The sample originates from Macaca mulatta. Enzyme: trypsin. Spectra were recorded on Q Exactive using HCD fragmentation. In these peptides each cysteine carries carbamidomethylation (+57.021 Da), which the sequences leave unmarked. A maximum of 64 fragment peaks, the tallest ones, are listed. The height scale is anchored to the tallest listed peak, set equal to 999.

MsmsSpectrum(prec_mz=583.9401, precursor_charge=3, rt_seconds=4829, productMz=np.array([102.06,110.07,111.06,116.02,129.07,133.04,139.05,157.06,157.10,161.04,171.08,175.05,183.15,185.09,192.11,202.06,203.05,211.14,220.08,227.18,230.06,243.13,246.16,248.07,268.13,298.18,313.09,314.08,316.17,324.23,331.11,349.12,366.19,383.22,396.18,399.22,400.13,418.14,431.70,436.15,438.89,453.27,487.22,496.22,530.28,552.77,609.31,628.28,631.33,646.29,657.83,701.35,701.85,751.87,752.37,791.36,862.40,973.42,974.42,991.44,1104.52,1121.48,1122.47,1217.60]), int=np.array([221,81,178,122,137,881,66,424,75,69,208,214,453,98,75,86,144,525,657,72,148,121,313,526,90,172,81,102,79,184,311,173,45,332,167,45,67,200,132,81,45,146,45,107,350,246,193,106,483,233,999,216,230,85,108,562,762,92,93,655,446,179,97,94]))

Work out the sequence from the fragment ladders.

The precursor's neutral mass is 1748.798 Da, given m/z 583.9401 and charge 3+.

The y ladder begins at 19.018 (water plus a proton) and is read from the C-terminus:
y2 246.16: +227.14 = possibly A + R, or L/I + N, or Q + V (order not shown)
y3 383.22: +137.06 = H
y4 530.28: +147.06 = F
y5 631.33: +101.05 = T
y6 791.36: +160.03 = C(+57.02)
y7 862.40: +71.04 = A
y8 991.44: +129.04 = E
y9 1104.52: +113.08 = L/I
y10 1217.60: +113.08 = L/I
Last y ion to MH+: 532.21 = unidentified residues

b ions in order from the N-terminus, measured from a proton (1.007):
b2 248.07: +247.06 = possibly C(+57.02) + S (order not shown)
b3 349.12: +101.05 = T
b4 436.15: +87.03 = S
b6 646.29: +210.14 = possibly L/I + P (order not shown)

From b 436.15, y 1217.60 and the neutral mass: 97.06 = P

That gives <gap 247.06>TSPLLEACTFH<gap 227.14>; these steps do not settle the rest. I and L are not distinguished.

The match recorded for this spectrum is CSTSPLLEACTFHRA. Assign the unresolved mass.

C[Carbamidomethyl]S accounts for the 247.06 gap (calc. 247.063).
RA accounts for the 227.14 gap (calc. 227.138).
Total: 1748.797 Da calculated, 1748.798 Da from the precursor.

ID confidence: 0.99
Peak annotations:
- immonium E, 102.06
- immonium H, 110.07
- a1+, 133.04
- internal SP-CO, 157.10
- internal PL-CO, 183.15
- internal SP, 185.09
- y3++, 192.11
- internal PL, 211.14
- a2+, 220.08
- internal LL, 227.18
- b2-H2O+, 230.06
- internal LE, 243.13
- y2+, 246.16
- b2+, 248.07
- internal SPL, 298.18
- y5++, 316.17
- internal PLL, 324.23
- b3-H2O+, 331.11
- b3+, 349.12
- y3-NH3+, 366.19
- y3+, 383.22
- y6++, 396.18
- internal TSPL, 399.22
- b4-H2O+, 418.14
- y7++, 431.70
- b4+, 436.15
- internal PLLE, 453.27
- y8-H2O++, 487.22
- y8++, 496.22
- y4+, 530.28
- y9++, 552.77
- y10++, 609.31
- b6-H2O+, 628.28
- y5+, 631.33
- b6+, 646.29
- y11++, 657.83
- y12++, 701.35
- y12++ isotope, 701.85
- y13++, 751.87
- y6+, 791.36
- y7+, 862.40
- y8-NH3+, 974.42
- y8+, 991.44
- y9+, 1104.52
- y10+, 1217.60